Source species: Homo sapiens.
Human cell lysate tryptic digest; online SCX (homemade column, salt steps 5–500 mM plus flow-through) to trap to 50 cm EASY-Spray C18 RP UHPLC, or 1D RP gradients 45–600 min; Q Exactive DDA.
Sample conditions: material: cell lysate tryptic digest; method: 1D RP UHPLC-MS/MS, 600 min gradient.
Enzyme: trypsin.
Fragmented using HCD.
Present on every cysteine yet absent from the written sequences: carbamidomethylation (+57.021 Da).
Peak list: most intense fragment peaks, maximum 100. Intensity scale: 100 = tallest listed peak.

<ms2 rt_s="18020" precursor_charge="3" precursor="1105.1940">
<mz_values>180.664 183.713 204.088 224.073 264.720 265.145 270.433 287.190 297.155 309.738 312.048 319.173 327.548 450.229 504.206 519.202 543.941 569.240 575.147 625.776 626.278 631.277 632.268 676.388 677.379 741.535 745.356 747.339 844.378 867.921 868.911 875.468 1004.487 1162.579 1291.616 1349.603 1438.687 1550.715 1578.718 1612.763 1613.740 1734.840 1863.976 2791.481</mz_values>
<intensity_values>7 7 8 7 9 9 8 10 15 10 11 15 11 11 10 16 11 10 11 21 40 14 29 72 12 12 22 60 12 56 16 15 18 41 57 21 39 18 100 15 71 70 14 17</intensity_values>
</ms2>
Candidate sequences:
1) REFQDAPYNEVTGAPAQFEGTEQAPFLGSR with an M+1 precursor (very likely, 90%)
Mods: none
Elemental formula: C146H214N40O49
Theoretical neutral mass: 3311.5483 Da
Matched intensity: 56%
From protein: Death-inducer obliterator 1 (DIDO1, Q9BTC0)
Residues: 1853-1882
Taxon: Homo sapiens
Residues the ladder does not order: R1-A6, Y8-E10, T12-A14, P15-Q17, G20-E22, Q23-L27, G28-R30
Assigned peaks: int(PAQ) 297.155, y3 319.173, int(PYNE) 504.206, b10^2 625.776, b10^2 isotope 626.278, b6 747.339, b7 844.378, y16^2 867.921, y8 875.468, y11 1162.579, y12 1291.616, b11 1349.603, y13 1438.687, a14 1550.715, b14 1578.718, y16 1734.840